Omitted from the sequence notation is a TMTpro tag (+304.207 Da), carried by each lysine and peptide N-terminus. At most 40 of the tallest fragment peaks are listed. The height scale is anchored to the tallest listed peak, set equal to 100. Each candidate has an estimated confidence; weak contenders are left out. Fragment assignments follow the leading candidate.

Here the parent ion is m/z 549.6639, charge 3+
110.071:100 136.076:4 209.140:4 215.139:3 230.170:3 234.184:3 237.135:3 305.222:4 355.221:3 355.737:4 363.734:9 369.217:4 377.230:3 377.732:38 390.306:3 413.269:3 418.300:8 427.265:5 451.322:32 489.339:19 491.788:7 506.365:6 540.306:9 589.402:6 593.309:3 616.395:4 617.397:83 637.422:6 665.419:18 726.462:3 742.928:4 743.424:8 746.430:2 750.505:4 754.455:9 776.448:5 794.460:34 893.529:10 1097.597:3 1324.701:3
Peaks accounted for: {"110.071": "immonium H", "209.140": "internal HV-CO", "237.135": "internal HV", "369.217": "b4-NH3++", "377.732": "b4++", "390.306": "a1", "418.300": "b1", "427.265": "b5++", "451.322": "y1", "489.339": "b2", "491.788": "b6++", "589.402": "a3", "617.397": "b3", "665.419": "y3", "726.462": "a4", "754.455": "b4", "776.448": "y4-H2O", "794.460": "y4", "893.529": "y5", "1097.597": "b7"}
Rank 1: IAQHVEDVK (confident, 99%)
Modified residues: only the fixed ones; Precursor error: +3.0 ppm; Explained intensity: 82%; Backbone bonds with an ion: 8 of 8; Organism: Mus musculus; Observed mass: 1645.970 Da; Stretches of unproven order: none

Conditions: The sample originates from Mus musculus. Sample details: extract: streptavidin-enriched biotinylated proteins; fraction: fraction 4. Cleavage enzyme: trypsin. These are HCD spectra.